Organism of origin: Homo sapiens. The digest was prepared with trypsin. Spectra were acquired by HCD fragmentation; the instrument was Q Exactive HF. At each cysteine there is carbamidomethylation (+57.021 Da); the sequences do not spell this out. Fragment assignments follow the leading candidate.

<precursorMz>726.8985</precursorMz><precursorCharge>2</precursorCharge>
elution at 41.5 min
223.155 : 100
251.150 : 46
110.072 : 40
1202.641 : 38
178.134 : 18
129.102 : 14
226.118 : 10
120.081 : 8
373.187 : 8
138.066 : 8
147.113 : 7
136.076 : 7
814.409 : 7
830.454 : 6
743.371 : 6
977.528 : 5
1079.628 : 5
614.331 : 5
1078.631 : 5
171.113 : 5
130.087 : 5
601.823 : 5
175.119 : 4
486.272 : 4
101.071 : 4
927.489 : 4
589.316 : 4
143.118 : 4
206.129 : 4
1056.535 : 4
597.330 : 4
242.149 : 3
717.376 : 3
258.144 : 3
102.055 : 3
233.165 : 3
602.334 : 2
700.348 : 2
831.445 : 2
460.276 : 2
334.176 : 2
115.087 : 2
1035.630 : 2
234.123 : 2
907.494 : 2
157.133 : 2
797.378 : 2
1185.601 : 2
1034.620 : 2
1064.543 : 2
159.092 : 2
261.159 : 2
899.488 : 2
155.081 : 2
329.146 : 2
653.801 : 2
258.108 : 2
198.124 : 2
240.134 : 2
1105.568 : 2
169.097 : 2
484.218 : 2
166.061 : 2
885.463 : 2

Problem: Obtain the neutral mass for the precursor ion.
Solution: The calculation (m/z − 1.00728) × 2 returns 1451.782 Da.

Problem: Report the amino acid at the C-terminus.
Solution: K (lysine).

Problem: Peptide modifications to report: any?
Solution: No, none.

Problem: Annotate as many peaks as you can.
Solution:
ion	m/z
y1 +K	147.113
y4 +ALE	460.276
y5 +E	589.316
y6 +Q	717.376
y7 +L	830.454
y8 +F	977.528
y10 +PQ	1202.641
y10 2+	601.823
b2 +HI	251.150
b9	1064.543
y1-H2O	129.102
y1-NH3	130.087
y2-H2O	258.144
y6-NH3	700.348
y10-NH3	1185.601
a2	223.155
internal PQ-CO	198.124
internal PQ	226.118
internal FL-CO	233.165
internal LQ	242.149
internal QE	258.108
internal FL	261.159
internal QEA	329.146
internal PQF	373.187
internal IPQF	486.272
internal PQFLQ	614.331
internal PQFLQE	743.371
immonium Q	101.071
immonium E	102.055
immonium H	110.072
immonium F	120.081

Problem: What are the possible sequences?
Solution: HIPQFLQEALEK
Certainty: 99%

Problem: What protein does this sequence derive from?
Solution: General transcription factor 3C polypeptide 4 (GTF3C4, Q9UKN8), residues 552 to 563.

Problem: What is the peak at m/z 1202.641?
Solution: The m/z 1202.641 peak is y10, meaning the last 10 residues (PQFLQEALEK), charge 1+.

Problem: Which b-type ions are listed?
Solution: b2 and b9.

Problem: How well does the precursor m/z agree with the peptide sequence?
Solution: The expected m/z is 726.8959, making the error +3.6 ppm.